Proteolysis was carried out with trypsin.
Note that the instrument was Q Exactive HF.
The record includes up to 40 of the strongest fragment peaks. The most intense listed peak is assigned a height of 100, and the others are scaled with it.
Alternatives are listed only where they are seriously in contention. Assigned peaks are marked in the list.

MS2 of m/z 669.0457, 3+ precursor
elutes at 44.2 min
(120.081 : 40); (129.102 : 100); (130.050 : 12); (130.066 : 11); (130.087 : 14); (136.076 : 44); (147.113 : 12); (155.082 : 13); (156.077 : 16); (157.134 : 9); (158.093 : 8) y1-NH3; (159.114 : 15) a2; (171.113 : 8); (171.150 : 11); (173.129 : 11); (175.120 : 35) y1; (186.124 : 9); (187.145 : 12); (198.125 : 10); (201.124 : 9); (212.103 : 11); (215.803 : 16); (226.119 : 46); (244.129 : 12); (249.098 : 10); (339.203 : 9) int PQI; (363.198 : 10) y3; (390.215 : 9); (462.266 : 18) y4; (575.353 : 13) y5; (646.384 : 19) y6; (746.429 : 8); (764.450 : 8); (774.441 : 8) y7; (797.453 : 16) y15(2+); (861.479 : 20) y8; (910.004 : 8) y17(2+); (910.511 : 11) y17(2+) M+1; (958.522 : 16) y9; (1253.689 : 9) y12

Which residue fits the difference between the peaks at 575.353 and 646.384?
Difference 71.031, in line with alanine (A) (residue mass 71.037).

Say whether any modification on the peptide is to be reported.
No, none.

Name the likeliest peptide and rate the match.
VSPQIARPTPPSQALVTSR
Estimated probability: 99%